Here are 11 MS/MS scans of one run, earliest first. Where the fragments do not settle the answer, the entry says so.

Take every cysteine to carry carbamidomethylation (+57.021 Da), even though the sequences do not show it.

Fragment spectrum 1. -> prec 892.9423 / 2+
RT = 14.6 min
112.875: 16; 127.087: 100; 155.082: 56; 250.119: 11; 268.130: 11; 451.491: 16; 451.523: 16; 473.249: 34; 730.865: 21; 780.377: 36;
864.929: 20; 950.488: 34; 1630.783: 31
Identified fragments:
473.249,y4
780.377,y7 +P[Oxidation]GH
950.488,y9 +GL
730.865,y14^2+
1630.783,y16 +P[Oxidation]G
155.082,b2 +GP
268.130,b3 +P[Oxidation]
250.119,b3-H2O
127.087,a2
Peptide call: GPP[Oxidation]GPP[Oxidation]GKDGLP[Oxidation]GHP[Oxidation]GQR
Confidence: very low

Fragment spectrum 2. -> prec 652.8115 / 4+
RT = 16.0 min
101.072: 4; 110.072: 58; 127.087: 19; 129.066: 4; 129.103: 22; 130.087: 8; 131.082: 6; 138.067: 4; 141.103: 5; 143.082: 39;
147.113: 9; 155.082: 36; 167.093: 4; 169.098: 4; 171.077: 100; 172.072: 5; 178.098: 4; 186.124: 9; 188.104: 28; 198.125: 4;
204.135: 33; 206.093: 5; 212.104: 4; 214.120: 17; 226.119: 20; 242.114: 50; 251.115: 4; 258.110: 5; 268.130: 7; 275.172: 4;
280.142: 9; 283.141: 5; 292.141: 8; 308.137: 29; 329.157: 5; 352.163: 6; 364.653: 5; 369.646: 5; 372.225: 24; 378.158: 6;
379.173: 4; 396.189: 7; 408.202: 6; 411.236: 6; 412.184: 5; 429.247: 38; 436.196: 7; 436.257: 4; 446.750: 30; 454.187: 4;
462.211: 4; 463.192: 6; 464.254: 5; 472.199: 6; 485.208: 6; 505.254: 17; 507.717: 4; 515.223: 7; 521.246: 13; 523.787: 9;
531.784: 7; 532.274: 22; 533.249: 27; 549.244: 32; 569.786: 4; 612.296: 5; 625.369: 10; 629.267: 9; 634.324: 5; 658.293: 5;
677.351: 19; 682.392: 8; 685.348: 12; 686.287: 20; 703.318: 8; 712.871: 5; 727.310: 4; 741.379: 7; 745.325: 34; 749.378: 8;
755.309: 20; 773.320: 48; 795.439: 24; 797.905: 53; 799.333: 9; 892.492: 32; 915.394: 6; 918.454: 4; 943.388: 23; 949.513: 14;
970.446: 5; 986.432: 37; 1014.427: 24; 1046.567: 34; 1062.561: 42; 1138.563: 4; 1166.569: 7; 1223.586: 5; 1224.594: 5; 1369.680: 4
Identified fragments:
147.113,y1 +K
204.135,y2 +G
275.172,y3 +A
372.225,y4 +P
429.247,y5 +G
625.369,y7 +PV
682.392,y8 +G
795.439,y9 +P[Oxidation]
892.492,y10 +P
446.750,y10^2+
949.513,y11 +G
1062.561,y12 +P[Oxidation]
531.784,y12^2+
677.351,y15^2+ +PGH
712.871,y16^2+ +A
741.379,y17^2+ +G
797.905,y18^2+ +P[Oxidation]
532.274,y18^3+
918.454,y21^2+ +P[Oxidation]GA
329.157,b3 +GDR
515.223,b5 +GE
629.267,b6 +N
686.287,b7 +G
773.320,b8 +S
943.388,b10 +P[Oxidation]G
472.199,b10^2+
1014.427,b11 +A
507.717,b11^2+
129.103,y1-H2O
130.087,y1-NH3
186.124,y2-H2O
755.309,b8-H2O
378.158,b8-H2O^2+
463.192,b10-H2O^2+
658.293,a7
745.325,a8
915.394,a10
986.432,a11
101.072,GA-CO internal
127.087,PG-CO internal
129.066,GA internal
141.103,AP-CO internal
143.082,P[Oxidation]G-CO internal
155.082,PG internal
169.098,AP internal
171.077,P[Oxidation]G internal
172.072,NG internal
226.119,GAP internal
242.114,P[Oxidation]GA internal
251.115,HP[Oxidation] internal
258.110,GSP[Oxidation] internal
268.130,P[Oxidation]GP internal
283.141,GAPG internal
292.141,PGH internal
308.137,GHP[Oxidation] internal
396.189,P[Oxidation]GAPG internal
412.184,P[Oxidation]GAP[Oxidation]G internal
462.211,PGHP[Oxidation]G internal
464.254,PP[Oxidation]GPV internal
533.249,P[Oxidation]GAPGH internal
110.072,Imm-H
Peptide call: GDRGENGSP[Oxidation]GAP[Oxidation]GAPGHP[Oxidation]GPP[Oxidation]GPVGPAGK
Confidence: low
Next best: GDRGENGSP[Oxidation]GAP[Oxidation]GAP[Oxidation]GHPGPP[Oxidation]GPVGPAGK (very low); GDRGENGSP[Oxidation]GAPGAP[Oxidation]GHP[Oxidation]GPP[Oxidation]GPVGPAGK (very low)

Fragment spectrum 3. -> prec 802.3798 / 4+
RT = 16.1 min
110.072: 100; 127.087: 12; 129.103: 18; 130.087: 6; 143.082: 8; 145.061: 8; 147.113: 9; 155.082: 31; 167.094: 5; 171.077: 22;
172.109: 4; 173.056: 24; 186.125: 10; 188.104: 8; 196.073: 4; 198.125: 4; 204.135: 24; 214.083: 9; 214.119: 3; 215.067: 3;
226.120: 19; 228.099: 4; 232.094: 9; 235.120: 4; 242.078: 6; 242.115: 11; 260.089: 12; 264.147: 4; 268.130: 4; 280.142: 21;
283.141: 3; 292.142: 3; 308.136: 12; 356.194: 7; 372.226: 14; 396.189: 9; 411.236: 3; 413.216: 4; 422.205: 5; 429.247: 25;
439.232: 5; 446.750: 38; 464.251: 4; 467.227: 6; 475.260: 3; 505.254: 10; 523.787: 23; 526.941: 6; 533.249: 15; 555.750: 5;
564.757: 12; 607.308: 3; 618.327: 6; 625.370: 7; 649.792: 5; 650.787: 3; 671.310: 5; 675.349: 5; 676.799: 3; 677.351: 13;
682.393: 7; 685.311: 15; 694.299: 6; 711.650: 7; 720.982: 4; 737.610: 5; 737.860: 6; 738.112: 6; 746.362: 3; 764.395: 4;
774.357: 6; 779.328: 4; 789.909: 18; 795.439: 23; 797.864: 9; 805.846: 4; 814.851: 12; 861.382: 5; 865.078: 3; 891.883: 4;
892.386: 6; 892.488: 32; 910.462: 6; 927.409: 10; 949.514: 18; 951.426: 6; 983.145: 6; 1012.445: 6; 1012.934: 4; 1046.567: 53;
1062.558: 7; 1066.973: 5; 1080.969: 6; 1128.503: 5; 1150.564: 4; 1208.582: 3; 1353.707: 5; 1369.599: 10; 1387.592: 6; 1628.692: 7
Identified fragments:
147.113,y1 +K
204.135,y2 +G
372.226,y4 +PA
429.247,y5 +G
625.370,y7 +PV
682.393,y8 +G
795.439,y9 +P[Oxidation]
892.488,y10 +P
446.750,y10^2+
949.514,y11 +G
475.260,y11^2+
1046.567,y12 +P
523.787,y12^2+
1353.707,y15 +P[Oxidation]GH
677.351,y15^2+
789.909,y18^2+ +PGA
526.941,y18^3+
910.462,y21^2+ +P[Oxidation]GA
607.308,y21^3+
983.145,y33^3+
737.610,y33^4+
173.056,b2 +DG
260.089,b3 +S
650.787,b14^2+
1387.592,b15 +S
694.299,b15^2+
779.328,b17^2+ +P[Oxidation]G
1628.692,b18 +A
814.851,b18^2+
891.883,b20^2+ +PG
927.409,b21^2+ +A
1012.445,b23^2+ +P[Oxidation]G
1080.969,b24^2+ +H
720.982,b24^3+
861.382,b29^3+
129.103,y1-H2O
130.087,y1-NH3
186.125,y2-H2O
242.078,b3-H2O
805.846,b18-H2O^2+
145.061,a2
232.094,a3
127.087,PG-CO internal
143.082,P[Oxidation]G-CO internal
155.082,PG internal
171.077,P[Oxidation]G internal
226.120,GAP internal
228.099,P[Oxidation]GG internal
235.120,HP internal
242.115,P[Oxidation]GA internal
268.130,GPP[Oxidation] internal
283.141,GAPG internal
292.142,GHP internal
308.136,P[Oxidation]GH internal
356.194,P[Oxidation]GGK internal
396.189,P[Oxidation]GAPG internal
413.216,P[Oxidation]GGKG internal
422.205,PGPP[Oxidation]G internal
464.251,PP[Oxidation]GPV internal
467.227,P[Oxidation]GAPGA internal
533.249,PGAP[Oxidation]GH internal
110.072,Imm-H
737.860,y33^4+ M+1
738.112,y33^4+ M+2
892.386,b20^2+ M+1
Peptide call: DGSP[Oxidation]GGKGDRGENGSP[Oxidation]GAPGAP[Oxidation]GHPGPP[Oxidation]GPVGPAGK
Confidence: moderate

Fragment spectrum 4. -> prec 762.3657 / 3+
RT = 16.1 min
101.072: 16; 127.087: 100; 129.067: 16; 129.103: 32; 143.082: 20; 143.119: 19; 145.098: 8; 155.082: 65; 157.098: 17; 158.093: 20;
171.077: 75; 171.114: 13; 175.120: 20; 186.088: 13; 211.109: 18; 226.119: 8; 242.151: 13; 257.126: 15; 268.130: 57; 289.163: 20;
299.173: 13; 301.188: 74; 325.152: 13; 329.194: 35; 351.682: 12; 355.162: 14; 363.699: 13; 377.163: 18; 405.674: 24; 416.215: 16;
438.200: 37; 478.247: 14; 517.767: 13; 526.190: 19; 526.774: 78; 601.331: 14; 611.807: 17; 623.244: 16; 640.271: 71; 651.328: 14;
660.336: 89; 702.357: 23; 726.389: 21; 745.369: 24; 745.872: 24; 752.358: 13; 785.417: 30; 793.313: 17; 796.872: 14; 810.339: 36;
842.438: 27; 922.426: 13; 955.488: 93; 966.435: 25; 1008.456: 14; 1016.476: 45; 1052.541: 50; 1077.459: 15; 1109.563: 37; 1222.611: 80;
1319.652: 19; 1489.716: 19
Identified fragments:
301.188,y3 +GPK
416.215,y4 +D
601.331,y6 +GK
785.417,y8 +PS
842.438,y9 +G
955.488,y10 +P[Oxidation]
478.247,y10^2+
1052.541,y11 +P
526.774,y11^2+
1109.563,y12 +G
1222.611,y13 +P[Oxidation]
611.807,y13^2+
1319.652,y14 +P
660.336,y14^2+
745.369,y16^2+ +P[Oxidation]G
1016.476,y22^2+
157.098,b2 +VG
966.435,b11
517.767,y11-H2O^2+
651.328,y14-H2O^2+
129.103,a2
127.087,GP-CO internal
143.082,P[Oxidation]G-CO internal
155.082,GP internal
171.077,P[Oxidation]G internal
211.109,PP[Oxidation] internal
268.130,GPP[Oxidation] internal
325.152,GPP[Oxidation]G internal
355.162,PP[Oxidation]GS internal
438.200,P[Oxidation]GPP[Oxidation]G internal
745.872,y16^2+ M+1
Peptide call: VGPP[Oxidation]GSNGNP[Oxidation]GPP[Oxidation]GPP[Oxidation]GPSGKDGPK
Confidence: moderate

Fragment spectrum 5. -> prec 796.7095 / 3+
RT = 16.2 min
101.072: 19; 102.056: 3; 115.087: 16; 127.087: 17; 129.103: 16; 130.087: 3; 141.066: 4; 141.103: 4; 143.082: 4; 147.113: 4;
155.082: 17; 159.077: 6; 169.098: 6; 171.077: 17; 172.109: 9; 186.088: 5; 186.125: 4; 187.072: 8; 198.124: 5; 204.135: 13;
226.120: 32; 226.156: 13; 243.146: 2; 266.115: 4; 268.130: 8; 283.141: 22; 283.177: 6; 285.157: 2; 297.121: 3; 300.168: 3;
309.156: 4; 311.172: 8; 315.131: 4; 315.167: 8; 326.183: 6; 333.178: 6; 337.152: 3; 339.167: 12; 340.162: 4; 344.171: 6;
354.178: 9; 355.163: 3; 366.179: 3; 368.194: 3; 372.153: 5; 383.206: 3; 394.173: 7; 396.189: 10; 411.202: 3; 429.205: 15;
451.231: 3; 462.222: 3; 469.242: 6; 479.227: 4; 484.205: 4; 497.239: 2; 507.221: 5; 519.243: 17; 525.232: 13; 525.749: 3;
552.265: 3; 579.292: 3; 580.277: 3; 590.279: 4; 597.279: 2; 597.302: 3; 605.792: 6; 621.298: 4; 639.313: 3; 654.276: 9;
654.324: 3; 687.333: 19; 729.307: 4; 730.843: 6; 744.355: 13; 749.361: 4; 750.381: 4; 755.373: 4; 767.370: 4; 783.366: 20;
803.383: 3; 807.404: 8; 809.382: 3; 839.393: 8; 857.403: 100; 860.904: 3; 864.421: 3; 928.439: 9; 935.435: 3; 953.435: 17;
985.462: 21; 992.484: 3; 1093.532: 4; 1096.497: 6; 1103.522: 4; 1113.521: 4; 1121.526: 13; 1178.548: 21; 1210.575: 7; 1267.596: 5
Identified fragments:
147.113,y1 +K
204.135,y2 +G
333.178,y3 +E
462.222,y4 +E
519.243,y5 +G
590.279,y6 +A
687.333,y7 +P
344.171,y7^2+
744.355,y8 +G
857.403,y9 +P[Oxidation]
429.205,y9^2+
928.439,y10 +A
985.462,y11 +G
1113.521,y12 +Q
1210.575,y13 +P
605.792,y13^2+
1267.596,y14 +G
803.383,y18^2+
187.072,b2 +GE
315.131,b3 +Q
372.153,b4 +G
597.302,b6 +PK
654.324,b7 +G
783.366,b8 +E
953.435,b10 +P[Oxidation]G
525.749,b11^2+ +P
1121.526,b12 +A
1178.548,b13 +G
730.843,b16^2+ +PQG
935.435,b21^2+
129.103,y1-H2O
130.087,y1-NH3
186.125,y2-H2O
315.167,y3-H2O
839.393,y9-H2O
1096.497,y12-NH3
597.279,y13-NH3^2+
297.121,b3-H2O
579.292,b6-H2O
580.277,b6-NH3
1103.522,b12-H2O
552.265,b12-H2O^2+
159.077,a2
755.373,a8
1093.532,a12
127.087,GP-CO internal
141.103,PA-CO internal
143.082,P[Oxidation]G-CO internal
155.082,GP internal
169.098,PA internal
171.077,P[Oxidation]G internal
186.088,QG internal
198.124,PQ-CO internal
226.120,PQ internal
226.156,PK internal
268.130,P[Oxidation]GP internal
283.141,QGP internal
283.177,GPK internal
339.167,P[Oxidation]GPA internal
340.162,GPQG internal
354.178,AGPQ internal
355.163,PAGE internal
396.189,P[Oxidation]GPAG internal
451.231,PAGPQ internal
484.205,PAGEE internal
525.232,P[Oxidation]GPAGE internal
101.072,Imm-Q
102.056,Imm-E
Peptide call: GEQGPKGEP[Oxidation]GPAGPQGAP[Oxidation]GPAGEEGK
Confidence: moderate

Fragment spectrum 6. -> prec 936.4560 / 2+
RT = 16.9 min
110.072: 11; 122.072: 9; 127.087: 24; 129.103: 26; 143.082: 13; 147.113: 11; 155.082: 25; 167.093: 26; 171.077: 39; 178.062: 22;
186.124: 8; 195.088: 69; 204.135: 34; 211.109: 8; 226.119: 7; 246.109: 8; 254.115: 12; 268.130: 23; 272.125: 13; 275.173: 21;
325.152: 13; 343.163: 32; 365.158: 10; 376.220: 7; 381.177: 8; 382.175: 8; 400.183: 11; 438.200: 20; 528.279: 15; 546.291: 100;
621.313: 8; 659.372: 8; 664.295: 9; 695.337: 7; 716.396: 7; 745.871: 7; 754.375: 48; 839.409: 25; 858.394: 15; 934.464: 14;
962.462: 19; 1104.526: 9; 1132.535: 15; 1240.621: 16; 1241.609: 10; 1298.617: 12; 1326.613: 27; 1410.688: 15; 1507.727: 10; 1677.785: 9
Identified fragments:
147.113,y1 +K
204.135,y2 +G
275.173,y3 +A
376.220,y4 +T
546.291,y6 +P[Oxidation]G
659.372,y7 +L
716.396,y8 +G
1240.621,y13
1410.688,y15 +P[Oxidation]G
754.375,y16^2+ +P
839.409,y18^2+ +P[Oxidation]G
195.088,b2 +GH
365.158,b4 +P[Oxidation]G
1326.613,b14
129.103,y1-H2O
186.124,y2-H2O
528.279,y6-H2O
167.093,a2
1298.617,a14
127.087,GP-CO internal
143.082,P[Oxidation]G-CO internal
155.082,GP internal
171.077,P[Oxidation]G internal
211.109,PP[Oxidation] internal
254.115,P[Oxidation]GT-H2O internal
268.130,P[Oxidation]GP internal
272.125,P[Oxidation]GT internal
325.152,GPP[Oxidation]G internal
343.163,P[Oxidation]GTA internal
381.177,P[Oxidation]GPP[Oxidation] internal
400.183,P[Oxidation]GTAG internal
438.200,P[Oxidation]GPP[Oxidation]G internal
110.072,Imm-H
Peptide call: GHP[Oxidation]GPP[Oxidation]GPP[Oxidation]GEQGLP[Oxidation]GTAGK
Confidence: moderate

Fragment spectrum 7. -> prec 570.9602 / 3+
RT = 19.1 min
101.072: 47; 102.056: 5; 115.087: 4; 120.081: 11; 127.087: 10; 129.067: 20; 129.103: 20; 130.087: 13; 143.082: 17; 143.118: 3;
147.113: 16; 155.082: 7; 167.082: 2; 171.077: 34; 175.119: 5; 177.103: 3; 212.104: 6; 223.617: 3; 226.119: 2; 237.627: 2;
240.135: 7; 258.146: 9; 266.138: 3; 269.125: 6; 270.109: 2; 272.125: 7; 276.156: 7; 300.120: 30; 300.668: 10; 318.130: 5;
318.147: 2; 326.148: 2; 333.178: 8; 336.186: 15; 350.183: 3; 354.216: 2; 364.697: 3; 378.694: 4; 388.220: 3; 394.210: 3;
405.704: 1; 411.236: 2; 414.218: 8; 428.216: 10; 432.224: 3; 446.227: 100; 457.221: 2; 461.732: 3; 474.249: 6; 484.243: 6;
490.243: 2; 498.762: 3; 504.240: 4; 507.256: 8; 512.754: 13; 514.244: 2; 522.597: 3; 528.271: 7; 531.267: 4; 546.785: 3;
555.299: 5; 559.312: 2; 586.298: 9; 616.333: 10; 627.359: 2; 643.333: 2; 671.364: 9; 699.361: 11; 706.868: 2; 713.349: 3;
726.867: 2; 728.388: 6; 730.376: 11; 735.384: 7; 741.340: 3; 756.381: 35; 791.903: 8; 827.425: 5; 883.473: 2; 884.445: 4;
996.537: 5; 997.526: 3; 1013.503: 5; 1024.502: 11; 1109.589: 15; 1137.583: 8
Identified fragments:
147.113,y1 +K
276.156,y2 +E
333.178,y3 +G
446.227,y4 +P[Oxidation]
223.617,y4^2+
559.312,y5 +I
616.333,y6 +G
730.376,y7 +N
706.868,y14^2+
735.384,y15^2+ +G
791.903,y16^2+ +P[Oxidation]
528.271,y16^3+
129.067,b2 +GA
756.381,b8
378.694,b8^2+
827.425,b9 +A
884.445,b10 +G
129.103,y1-H2O
130.087,y1-NH3
258.146,y2-H2O
428.216,y4-H2O
713.349,y7-NH3
726.867,y15-NH3^2+
405.704,b9-NH3^2+
101.072,a2
728.388,a8
127.087,GP-CO internal
143.082,P[Oxidation]G-CO internal
155.082,GP internal
171.077,P[Oxidation]G internal
212.104,PN internal
226.119,GPA internal
269.125,GPN internal
300.120,P[Oxidation]GE internal
318.147,P[Oxidation]GF internal
326.148,GPNG internal
474.249,P[Oxidation]GFR internal
531.267,P[Oxidation]GFRG internal
102.056,Imm-E
120.081,Imm-F
Peptide call: GAP[Oxidation]GFRGPAGPNGIP[Oxidation]GEK
Confidence: moderate

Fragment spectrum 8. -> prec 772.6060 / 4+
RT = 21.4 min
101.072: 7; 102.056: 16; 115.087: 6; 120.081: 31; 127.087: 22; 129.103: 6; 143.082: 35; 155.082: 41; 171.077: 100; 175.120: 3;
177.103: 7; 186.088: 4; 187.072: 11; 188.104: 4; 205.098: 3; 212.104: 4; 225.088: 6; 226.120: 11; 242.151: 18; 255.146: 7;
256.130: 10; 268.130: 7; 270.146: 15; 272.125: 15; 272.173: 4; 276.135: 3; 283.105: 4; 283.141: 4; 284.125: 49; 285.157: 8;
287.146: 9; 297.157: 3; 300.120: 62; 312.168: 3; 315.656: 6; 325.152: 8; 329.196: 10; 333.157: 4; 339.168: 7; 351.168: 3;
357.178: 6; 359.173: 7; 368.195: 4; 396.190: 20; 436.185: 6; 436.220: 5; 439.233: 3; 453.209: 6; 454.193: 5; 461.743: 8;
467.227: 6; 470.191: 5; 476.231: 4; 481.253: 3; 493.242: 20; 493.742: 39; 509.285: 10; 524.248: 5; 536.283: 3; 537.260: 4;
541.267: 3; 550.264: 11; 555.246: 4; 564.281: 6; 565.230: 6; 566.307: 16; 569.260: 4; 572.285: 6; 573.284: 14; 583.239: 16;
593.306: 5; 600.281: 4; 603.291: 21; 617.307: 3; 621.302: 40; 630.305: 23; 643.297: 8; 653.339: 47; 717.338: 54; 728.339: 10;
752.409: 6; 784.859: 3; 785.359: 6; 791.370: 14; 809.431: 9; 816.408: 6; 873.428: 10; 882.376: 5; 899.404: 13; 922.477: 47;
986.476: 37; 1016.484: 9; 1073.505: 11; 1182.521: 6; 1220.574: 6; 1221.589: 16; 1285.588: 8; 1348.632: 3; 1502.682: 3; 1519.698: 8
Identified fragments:
175.120,y1 +R
272.173,y2 +P
329.196,y3 +G
476.231,y4 +M[Oxidation]
573.284,y5 +P
287.146,y5^2+
630.305,y6 +G
315.656,y6^2+
717.338,y7 +S
359.173,y7^2+
816.408,y8 +V
873.428,y9 +G
986.476,y10 +P[Oxidation]
493.742,y10^2+
1285.588,y13 +P[Oxidation]GE
643.297,y13^2+
784.859,y16^2+ +PGE
155.082,b2 +GP
268.130,b3 +P[Oxidation]
325.152,b4 +G
493.242,b6 +PA
550.264,b7 +G
621.302,b8 +A
791.370,b10 +P[Oxidation]G
1016.484,b12 +PQ
1073.505,b13 +G
1220.574,b14 +F
1348.632,b15 +Q
1519.698,b17 +GN
255.146,y2-NH3
312.168,y3-NH3
509.285,y5-CH4SO
566.307,y6-CH4SO
653.339,y7-CH4SO
752.409,y8-CH4SO
809.431,y9-CH4SO
922.477,y10-CH4SO
461.743,y10-CH4SO^2+
1221.589,y13-CH4SO
603.291,b8-H2O
1502.682,b17-NH3
127.087,a2
297.157,a4
593.306,a8
143.082,P[Oxidation]G-CO internal
171.077,P[Oxidation]G internal
177.103,GF-CO internal
186.088,QG internal
187.072,GE internal
205.098,GF internal
212.104,NP internal
226.120,PQ internal
270.146,P[Oxidation]GV internal
276.135,FQ internal
283.141,GPQ internal
284.125,PGE internal
300.120,GEP[Oxidation] internal
333.157,QGF internal
339.168,P[Oxidation]GPA internal
357.178,P[Oxidation]GVS internal
396.190,P[Oxidation]GPQ internal
436.220,PP[Oxidation]GPA internal
453.209,P[Oxidation]GPQG internal
454.193,PGEP[Oxidation]G internal
467.227,P[Oxidation]GPAGA internal
470.191,P[Oxidation]GEP[Oxidation]G internal
569.260,P[Oxidation]GEP[Oxidation]GV internal
583.239,PGEP[Oxidation]GE internal
600.281,P[Oxidation]GPQGF internal
101.072,Imm-Q
102.056,Imm-E
120.081,Imm-F
Peptide call: GPP[Oxidation]GPAGAP[Oxidation]GPQGFQGNPGEP[Oxidation]GEP[Oxidation]GVSGPM[Oxidation]GPR
Confidence: moderate

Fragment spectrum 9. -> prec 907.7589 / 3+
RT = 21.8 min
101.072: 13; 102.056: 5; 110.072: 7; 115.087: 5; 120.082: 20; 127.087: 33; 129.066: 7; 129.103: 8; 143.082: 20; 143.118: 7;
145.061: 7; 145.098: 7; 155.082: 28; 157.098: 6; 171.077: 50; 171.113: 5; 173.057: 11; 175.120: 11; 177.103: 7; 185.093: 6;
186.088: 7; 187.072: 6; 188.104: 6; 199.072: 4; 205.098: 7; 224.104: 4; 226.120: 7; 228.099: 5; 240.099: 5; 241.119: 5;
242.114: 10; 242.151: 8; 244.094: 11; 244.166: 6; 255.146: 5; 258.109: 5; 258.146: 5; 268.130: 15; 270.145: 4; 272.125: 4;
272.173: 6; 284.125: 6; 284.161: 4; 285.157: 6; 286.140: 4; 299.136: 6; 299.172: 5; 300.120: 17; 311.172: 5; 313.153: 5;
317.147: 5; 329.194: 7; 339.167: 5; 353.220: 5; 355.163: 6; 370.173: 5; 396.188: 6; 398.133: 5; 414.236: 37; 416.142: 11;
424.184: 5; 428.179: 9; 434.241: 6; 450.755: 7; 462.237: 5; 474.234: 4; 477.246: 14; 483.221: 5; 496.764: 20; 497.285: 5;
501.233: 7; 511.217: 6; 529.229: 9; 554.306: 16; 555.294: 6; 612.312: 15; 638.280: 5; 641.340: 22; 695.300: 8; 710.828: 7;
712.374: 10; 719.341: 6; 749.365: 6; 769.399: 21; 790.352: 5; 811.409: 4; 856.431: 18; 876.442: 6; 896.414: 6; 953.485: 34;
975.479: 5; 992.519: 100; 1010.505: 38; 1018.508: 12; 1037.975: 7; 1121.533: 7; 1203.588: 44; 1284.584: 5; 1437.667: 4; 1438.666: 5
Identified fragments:
175.120,y1 +R
272.173,y2 +P
329.194,y3 +G
497.285,y5 +PA
554.306,y6 +G
641.340,y7 +S
712.374,y8 +A
769.399,y9 +G
856.431,y10 +S
953.485,y11 +P
477.246,y11^2+
1010.505,y12 +G
1437.667,y16
719.341,y16^2+
896.414,y20^2+
1037.975,y23^2+ +P[Oxidation]P[Oxidation]G
205.098,b2 +GF
462.237,b5 +SGL
1284.584,b14
255.146,y2-NH3
1121.533,y13-NH3
710.828,y16-NH3^2+
177.103,a2
434.241,a5
224.104,GPS-H2O internal
226.120,GPA internal
240.099,P[Oxidation]GS-H2O internal
242.114,GPS internal
258.109,P[Oxidation]GS internal
258.146,SGL internal
268.130,P[Oxidation]GP internal
284.125,GP[Oxidation]P[Oxidation] internal
299.136,QGP[Oxidation] internal
299.172,GLQ internal
300.120,P[Oxidation]GE internal
313.153,PSGA internal
355.163,PP[Oxidation]GS internal
370.173,QGPS internal
428.179,P[Oxidation]GEQ internal
101.072,Imm-Q
102.056,Imm-E
120.082,Imm-F
1438.666,y16 M+1
Peptide call: GFSGLQGP[Oxidation]P[Oxidation]GPP[Oxidation]GSP[Oxidation]GEQGPSGASGPAGPR
Confidence: low
Next best: GFSGLQGPP[Oxidation]GP[Oxidation]P[Oxidation]GSP[Oxidation]GEQGPSGASGPAGPR (very low)

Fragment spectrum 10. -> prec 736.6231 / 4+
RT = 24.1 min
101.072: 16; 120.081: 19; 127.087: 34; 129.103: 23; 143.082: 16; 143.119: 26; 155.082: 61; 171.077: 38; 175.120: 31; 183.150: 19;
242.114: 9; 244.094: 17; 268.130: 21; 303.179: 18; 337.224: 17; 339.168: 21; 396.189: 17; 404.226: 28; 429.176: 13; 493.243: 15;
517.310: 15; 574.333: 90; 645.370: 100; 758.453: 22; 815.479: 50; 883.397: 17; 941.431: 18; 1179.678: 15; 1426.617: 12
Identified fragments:
175.120,y1 +R
303.179,y3 +GA
404.226,y4 +T
517.310,y5 +I
574.333,y6 +G
645.370,y7 +A
758.453,y8 +I
815.479,y9 +G
1179.678,y13
244.094,b3 +GDA
429.176,b5 +GQ
1426.617,b16
127.087,GP-CO internal
143.082,P[Oxidation]G-CO internal
155.082,GP internal
171.077,P[Oxidation]G internal
242.114,QP[Oxidation] internal
268.130,GPP[Oxidation] internal
339.168,PP[Oxidation]GA internal
396.189,QGPP[Oxidation] internal
493.243,PP[Oxidation]GAPG internal
101.072,Imm-Q
Peptide call: GDAGQP[Oxidation]GEKGSP[Oxidation]GAQGPP[Oxidation]GAPGPLGIAGITGAR
Confidence: very low
Next best: GDAGQP[Oxidation]GEKGSP[Oxidation]GAQGPPGAP[Oxidation]GPLGIAGITGAR (very low)

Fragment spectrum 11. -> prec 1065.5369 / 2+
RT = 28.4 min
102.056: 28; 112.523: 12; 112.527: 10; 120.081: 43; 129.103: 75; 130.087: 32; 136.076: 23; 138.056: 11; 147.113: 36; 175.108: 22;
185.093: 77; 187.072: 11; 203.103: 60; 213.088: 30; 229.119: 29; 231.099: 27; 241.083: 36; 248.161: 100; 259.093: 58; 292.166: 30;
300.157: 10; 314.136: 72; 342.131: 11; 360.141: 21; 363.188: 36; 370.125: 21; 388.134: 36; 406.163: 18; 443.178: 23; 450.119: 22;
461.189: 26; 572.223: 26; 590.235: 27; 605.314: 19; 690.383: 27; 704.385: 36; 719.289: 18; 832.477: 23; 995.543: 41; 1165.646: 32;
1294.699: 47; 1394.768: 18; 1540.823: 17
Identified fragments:
147.113,y1 +K
248.161,y2 +T
363.188,y3 +D
605.314,y5 +EI
704.385,y6 +V
832.477,y7 +K
995.543,y8 +Y
1165.646,y10 +GI
1294.699,y11 +E
1540.823,y13 +FV
203.103,b2 +TT
461.189,b4 +EE
590.235,b5 +E
129.103,y1-H2O
130.087,y1-NH3
185.093,b2-H2O
314.136,b3-H2O
443.178,b4-H2O
572.223,b5-H2O
719.289,b6-H2O
175.108,a2
187.072,EG internal
213.088,TE-H2O internal
229.119,VE internal
231.099,TE internal
241.083,EE-H2O internal
259.093,EE internal
292.166,YK internal
300.157,EGI internal
342.131,TEE-H2O internal
360.141,TEE internal
370.125,EEE-H2O internal
388.134,EEE internal
406.163,EEF internal
102.056,Imm-E
120.081,Imm-F
136.076,Imm-Y
Peptide call: TTEEEFVEGIYKVEIDTK
Confidence: very high
Modified residues: none
Formula: C95H148N20O35
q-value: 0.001
Taxon: Homo sapiens
Order not fixed by the main ion series: F6-V7, G9-I10, E14-I15

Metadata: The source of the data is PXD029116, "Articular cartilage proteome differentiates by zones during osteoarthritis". Species of origin: Homo sapiens. Sample details: material: articular cartilage; extract: superficial zone. Cleaved with trypsin. What were the spectra measured on? Q Exactive.